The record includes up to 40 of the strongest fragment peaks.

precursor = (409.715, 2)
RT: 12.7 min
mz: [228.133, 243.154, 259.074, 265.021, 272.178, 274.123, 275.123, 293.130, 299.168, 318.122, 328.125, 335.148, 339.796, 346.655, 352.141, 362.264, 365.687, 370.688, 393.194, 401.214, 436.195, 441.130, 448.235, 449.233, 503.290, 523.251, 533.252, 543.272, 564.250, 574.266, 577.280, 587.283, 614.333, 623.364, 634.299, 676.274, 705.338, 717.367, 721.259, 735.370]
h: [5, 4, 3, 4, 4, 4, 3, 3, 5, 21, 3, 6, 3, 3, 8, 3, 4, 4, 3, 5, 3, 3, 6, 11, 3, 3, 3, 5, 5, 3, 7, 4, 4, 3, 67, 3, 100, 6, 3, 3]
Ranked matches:
#1 IAGEIC[Carbamidomethyl]R 0.99
Monoisotopic mass: 817.4116 Da; Share of listed intensity explained: 61%; Cleavages seen: 5 of 6; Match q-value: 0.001; Protein: Acetate kinase (ackA, Q577H6); Protein positions: 304-310; Protein's organism: Brucella abortus
Matched peaks:
- 274.123: internal IC[Carbamidomethyl]
- 318.122: y2-NH3
- 335.148: y2
- 448.235: y3
- 577.280: y4
- 634.299: y5
- 705.338: y6

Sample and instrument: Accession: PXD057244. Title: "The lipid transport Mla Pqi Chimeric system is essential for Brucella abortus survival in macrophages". The sample was prepared from Brucella abortus. Experimental condition: material: cell lysate; extract: Strep-tag affinity pull-down of MpcA (MagStrep XT beads). Proteins were cut into peptides with trypsin. The instrument used was timsTOF Pro.